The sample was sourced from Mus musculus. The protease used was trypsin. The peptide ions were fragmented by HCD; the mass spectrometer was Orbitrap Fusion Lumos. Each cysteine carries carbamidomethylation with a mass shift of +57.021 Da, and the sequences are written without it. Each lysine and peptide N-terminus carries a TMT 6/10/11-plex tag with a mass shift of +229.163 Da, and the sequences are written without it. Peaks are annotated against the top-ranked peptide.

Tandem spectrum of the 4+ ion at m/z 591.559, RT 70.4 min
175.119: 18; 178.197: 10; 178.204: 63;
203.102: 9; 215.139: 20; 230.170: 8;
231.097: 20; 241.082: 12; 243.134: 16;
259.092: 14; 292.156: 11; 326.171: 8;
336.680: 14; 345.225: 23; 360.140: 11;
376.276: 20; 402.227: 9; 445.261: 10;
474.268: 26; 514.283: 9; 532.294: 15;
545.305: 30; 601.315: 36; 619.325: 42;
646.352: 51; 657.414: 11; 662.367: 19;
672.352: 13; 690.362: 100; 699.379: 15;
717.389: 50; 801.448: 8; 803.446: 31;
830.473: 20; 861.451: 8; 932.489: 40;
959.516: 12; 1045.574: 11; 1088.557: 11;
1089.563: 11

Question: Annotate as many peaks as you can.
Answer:
y1 +R: 175.119
y3 +AV: 345.225
y4 +E: 474.268
y5 +A: 545.305
y6 +T: 646.352
y7 +A: 717.389
y8 +L: 830.473
y9 +E: 959.516
y10 +E: 1088.557
b3 +GSA: 445.261
b4 +S: 532.294
b5 +S: 619.325
b6 +A: 690.362
b7 +L: 803.446
b8 +E: 932.489
b9 +L: 1045.574
y7-H2O: 699.379
b4-H2O: 514.283
b5-H2O: 601.315
b6-H2O: 672.352
a6: 662.367
internal TE-CO: 203.102
internal LT: 215.139
internal TE: 231.097
internal EE-H2O: 241.082
internal LE: 243.134
internal EE: 259.092
internal TEE: 360.140
cleaved tag: 230.170
y10 13C: 1089.563

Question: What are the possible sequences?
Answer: {"GSASSALELTEEELATAEAVR": 0.99}

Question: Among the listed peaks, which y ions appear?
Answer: y1, y3, y4, y5, y6, y7, y8, y9 and y10.

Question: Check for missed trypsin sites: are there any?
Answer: None present.